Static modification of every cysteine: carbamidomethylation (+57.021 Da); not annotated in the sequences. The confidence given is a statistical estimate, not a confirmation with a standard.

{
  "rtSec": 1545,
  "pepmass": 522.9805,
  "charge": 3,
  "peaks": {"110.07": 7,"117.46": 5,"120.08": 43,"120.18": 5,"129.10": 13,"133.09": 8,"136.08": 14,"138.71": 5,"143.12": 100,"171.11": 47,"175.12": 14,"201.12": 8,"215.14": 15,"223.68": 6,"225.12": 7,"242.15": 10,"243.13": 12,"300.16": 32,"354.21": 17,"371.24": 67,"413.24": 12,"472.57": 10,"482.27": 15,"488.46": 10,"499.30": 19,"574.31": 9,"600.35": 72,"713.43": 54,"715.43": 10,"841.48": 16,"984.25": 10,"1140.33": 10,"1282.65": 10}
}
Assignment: AVELLSLQLTQPVR
Probability: 0.99
Other possibilities: -
Modifications: none
Chemical formula: C70H123N19O21
Explained intensity: 73%
Precursor neutral mass: 1565.920 Da
Residues the ladder does not order: A1-V2, L5-L7, P12-V13
Peak identities:
- a2, 143.12
- b2, 171.11
- y1, 175.12
- int LS, 201.12
- int LT, 215.14
- int EL-H2O, 225.12
- int LQ, 242.15
- int EL, 243.13
- b3, 300.16
- y3-NH3, 354.21
- y3, 371.24
- b4, 413.24
- y4, 499.30
- y5, 600.35
- y6, 713.43
- y7, 841.48

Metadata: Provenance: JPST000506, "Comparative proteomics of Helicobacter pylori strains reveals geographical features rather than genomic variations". Conditions of this sample: organism: Helicobacter pylori. The peptides result from digestion with trypsin.